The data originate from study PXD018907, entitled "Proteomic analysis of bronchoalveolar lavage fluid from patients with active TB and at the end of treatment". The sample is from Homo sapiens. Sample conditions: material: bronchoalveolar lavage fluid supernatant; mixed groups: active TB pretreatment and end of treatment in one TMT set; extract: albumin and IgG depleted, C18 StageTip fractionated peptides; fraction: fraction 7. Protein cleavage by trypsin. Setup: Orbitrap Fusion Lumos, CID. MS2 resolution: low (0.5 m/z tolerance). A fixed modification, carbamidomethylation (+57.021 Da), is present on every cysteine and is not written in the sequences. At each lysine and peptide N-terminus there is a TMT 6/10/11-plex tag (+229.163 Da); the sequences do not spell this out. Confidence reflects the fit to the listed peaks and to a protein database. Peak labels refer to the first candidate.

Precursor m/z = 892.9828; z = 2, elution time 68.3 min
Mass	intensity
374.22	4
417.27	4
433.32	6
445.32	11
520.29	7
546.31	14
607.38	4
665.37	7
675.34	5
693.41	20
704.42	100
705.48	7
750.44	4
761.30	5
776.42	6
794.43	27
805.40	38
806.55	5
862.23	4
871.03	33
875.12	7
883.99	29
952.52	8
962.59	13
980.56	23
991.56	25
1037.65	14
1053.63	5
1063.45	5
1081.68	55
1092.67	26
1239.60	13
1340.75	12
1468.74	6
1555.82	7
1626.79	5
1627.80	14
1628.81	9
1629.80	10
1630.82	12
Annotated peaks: 433.32 -> y2 | 520.29 -> y3 | 607.38 -> y4 | 704.42 -> y5 | 805.40 -> y6 | 991.56 -> y7 | 1092.67 -> y8 | 1239.60 -> y9 | 1340.75 -> y10 | 1468.74 -> y12 | 374.22 -> b2 | 445.32 -> b3 | 546.31 -> b4 | 693.41 -> b5 | 794.43 -> b6 | 980.56 -> b7 | 1081.68 -> b8 | 675.34 -> b5-H2O | 776.42 -> b6-H2O | 962.59 -> b7-H2O | 1063.45 -> b8-H2O | 417.27 -> a3 | 665.37 -> a5 | 952.52 -> a7 | 1053.63 -> a8 | 883.99 -> parent-H2O^2 | 705.48 -> y5 13C | 806.55 -> y6 13C
Possible peptides:
* SGATFTWTPSSGK (99%)
Modifications: only the fixed ones
Mass error: +0.0 ppm
Backbone bonds with an ion: 11 of 12
Cleavage: one end was not made by the enzyme
Residues whose order the peaks leave open: G12-K13